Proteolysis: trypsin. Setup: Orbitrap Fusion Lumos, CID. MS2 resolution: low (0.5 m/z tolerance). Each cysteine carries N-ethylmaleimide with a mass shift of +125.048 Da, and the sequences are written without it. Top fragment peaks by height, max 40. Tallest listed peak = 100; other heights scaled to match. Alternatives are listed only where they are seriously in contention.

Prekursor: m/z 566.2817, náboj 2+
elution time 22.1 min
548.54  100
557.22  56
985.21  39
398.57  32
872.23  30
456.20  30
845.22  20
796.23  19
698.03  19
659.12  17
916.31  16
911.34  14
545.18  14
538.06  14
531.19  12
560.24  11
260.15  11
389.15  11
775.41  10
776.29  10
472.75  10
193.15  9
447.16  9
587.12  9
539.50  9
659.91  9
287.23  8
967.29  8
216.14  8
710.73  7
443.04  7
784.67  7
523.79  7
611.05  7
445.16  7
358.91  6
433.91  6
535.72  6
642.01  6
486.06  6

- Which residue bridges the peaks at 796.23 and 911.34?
  The separation is 115.11, consistent with aspartate (D) at residue mass 115.03.

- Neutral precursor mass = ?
  Neutral mass = 2 × (m/z − 1.00728) = 1130.549 Da.

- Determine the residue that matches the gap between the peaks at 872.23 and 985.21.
  Observed 112.98, residue mass 113.08, matched to leucine or isoleucine (L/I).

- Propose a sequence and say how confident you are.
  GYDHNWVLK
Match probability: 99%

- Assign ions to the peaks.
  y2 260.15 | y3 358.91 | y4 545.18 | y5 659.12 | y6 796.23 | y6^2 398.57 | y7 911.34 | y7^2 456.20 | b5 587.12 | b7 872.23 | b8 985.21 | b8-H2O 967.29 | a4 445.16 | p-H2O^2 557.22

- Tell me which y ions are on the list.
  y2, y3, y4, y5, y6 and y7.